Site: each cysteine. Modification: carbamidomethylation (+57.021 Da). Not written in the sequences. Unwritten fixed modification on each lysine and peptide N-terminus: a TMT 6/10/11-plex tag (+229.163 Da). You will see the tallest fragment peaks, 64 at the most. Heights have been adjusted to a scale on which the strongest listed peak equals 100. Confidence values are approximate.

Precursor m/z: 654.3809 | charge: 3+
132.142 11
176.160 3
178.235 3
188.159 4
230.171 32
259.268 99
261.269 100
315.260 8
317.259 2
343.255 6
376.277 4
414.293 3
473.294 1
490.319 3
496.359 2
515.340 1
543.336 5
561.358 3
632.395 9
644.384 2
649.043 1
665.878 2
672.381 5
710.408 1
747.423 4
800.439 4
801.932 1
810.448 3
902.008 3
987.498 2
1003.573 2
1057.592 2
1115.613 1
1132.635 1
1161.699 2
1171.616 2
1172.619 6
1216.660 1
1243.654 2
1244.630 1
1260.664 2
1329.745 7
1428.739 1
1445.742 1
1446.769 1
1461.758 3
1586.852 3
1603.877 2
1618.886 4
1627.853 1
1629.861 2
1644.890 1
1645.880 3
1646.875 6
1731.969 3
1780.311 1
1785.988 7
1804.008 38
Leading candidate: IAEEQGKDAANK
Certainty: near certain
Molecular formula: C76[13C]12H148N19[15N]3O27
Monoisotopic mass: 1960.1198 Da
Mass error: +0.6 ppm
Matched intensity: 24%
Cleavages seen: 10 of 11
Species: Bacillus subtilis
Matched peaks: y1 at 376.277 | y2 at 490.319 | y3 at 561.358 | y4 at 632.395 | y5 at 747.423 | y7 at 1161.699 | y11 at 1618.886 | b1 at 343.255 | b2 at 414.293 | b3 at 543.336 | b4 at 672.381 | b5 at 800.439 | b8 at 1329.745 | y2-17 at 473.294 | a1 at 315.260 | a3 at 515.340 | a4 at 644.384 | whole tag at 230.171

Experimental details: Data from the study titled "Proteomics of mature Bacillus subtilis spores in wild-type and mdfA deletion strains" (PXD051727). The biological source of the sample is Bacillus subtilis PY79. Proteins were subjected to digestion with trypsin. Instrument = Orbitrap Fusion.